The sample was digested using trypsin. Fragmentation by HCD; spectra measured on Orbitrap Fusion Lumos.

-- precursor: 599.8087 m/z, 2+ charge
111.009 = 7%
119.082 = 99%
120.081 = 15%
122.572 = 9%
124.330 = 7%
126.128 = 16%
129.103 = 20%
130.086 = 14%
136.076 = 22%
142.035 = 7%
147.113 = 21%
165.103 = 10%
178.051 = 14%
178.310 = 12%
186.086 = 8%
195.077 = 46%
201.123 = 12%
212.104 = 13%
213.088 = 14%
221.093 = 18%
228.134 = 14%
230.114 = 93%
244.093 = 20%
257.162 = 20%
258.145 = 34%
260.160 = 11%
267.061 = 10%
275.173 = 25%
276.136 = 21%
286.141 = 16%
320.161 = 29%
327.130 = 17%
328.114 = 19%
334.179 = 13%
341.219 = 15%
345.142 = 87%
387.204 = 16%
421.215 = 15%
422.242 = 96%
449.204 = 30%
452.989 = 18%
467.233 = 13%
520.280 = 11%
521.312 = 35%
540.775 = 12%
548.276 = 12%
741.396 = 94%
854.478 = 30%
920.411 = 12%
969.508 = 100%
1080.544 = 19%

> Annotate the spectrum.
imm(F) at 120.081, y1-H2O at 129.103, y1-NH3 at 130.086, imm(Y) at 136.076, y1 at 147.113, b2-H2O at 212.104, b2-NH3 at 213.088, int GY at 221.093, b2 at 230.114, int QD at 244.093, y2-H2O at 257.162, y2-NH3 at 258.145, y2 at 275.173, int FQ at 276.136, int DIG at 286.141, int GYV at 320.161, b3-H2O at 327.130, b3-NH3 at 328.114, y5-NH3++ at 334.179, b3 at 345.142, y3 at 422.242, int DIGY at 449.204, int GYVF at 467.233, y4 at 521.312, y9-NH3++ at 540.775, y6 at 741.396, y7 at 854.478, y8 at 969.508, y9-NH3 at 1080.544

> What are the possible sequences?
* TQDIGYVFQK - almost certain, 99%